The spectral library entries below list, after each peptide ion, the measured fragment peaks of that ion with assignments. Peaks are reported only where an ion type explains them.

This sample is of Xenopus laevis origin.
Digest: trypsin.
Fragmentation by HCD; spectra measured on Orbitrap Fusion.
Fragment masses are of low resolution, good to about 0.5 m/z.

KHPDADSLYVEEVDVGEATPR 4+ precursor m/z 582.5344
136.08 82 immonium Y
175.20 19 y1
186.98 26 y3++
272.05 30 y2
373.20 17 y3
444.16 62 y4
445.24 24 y4 iso1
514.27 24 b9++
563.70 20 b10++
573.25 32 y5
628.37 23 b11++
630.17 100 y6
631.20 46 y6 iso1
692.89 42 b12++
729.28 22 y7
751.11 17 b7
800.08 17 b14++
844.23 33 y8
864.27 28 b8
865.36 17 b8 iso1
1027.45 22 b9
1028.36 27 b19++
1126.47 14 b10
Match confidence: 99%